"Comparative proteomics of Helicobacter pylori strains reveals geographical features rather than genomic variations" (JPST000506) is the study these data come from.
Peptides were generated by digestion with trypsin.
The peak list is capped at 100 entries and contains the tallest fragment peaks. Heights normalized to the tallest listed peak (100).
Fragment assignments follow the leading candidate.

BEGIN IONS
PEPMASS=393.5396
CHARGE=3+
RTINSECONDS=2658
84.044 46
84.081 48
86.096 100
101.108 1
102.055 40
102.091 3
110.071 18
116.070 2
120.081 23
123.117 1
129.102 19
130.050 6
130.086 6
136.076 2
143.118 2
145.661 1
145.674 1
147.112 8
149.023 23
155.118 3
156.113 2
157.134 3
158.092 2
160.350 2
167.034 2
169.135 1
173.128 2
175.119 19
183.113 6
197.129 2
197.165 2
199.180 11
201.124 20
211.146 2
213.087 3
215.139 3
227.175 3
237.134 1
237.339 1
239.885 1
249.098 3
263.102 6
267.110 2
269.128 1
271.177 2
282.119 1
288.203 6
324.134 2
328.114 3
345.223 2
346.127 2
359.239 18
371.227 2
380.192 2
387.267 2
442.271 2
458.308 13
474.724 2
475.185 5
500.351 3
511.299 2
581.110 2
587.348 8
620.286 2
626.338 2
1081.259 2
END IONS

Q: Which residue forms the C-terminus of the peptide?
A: R (arginine).

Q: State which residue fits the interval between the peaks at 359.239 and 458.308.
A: gap=99.069; residue=valine (V); residue mass=99.068

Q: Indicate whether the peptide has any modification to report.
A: None to report.

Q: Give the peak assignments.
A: 84.044 = imm E-H2O | 86.096 = imm L/I | 102.055 = imm E | 120.081 = imm F | 158.092 = y1-NH3 | 175.119 = y1 | 263.102 = b2 | 271.177 = y2-NH3 | 288.203 = y2 | 359.239 = y3 | 458.308 = y4 | 475.185 = b4-H2O | 587.348 = y5

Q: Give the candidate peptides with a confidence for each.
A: {"FDETVEVALR": "99%"}

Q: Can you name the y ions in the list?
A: y1, y2, y3, y4 and y5.

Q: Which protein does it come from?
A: Large ribosomal subunit protein uL1 (rplA, P56029, Helicobacter pylori), residues 39 to 48.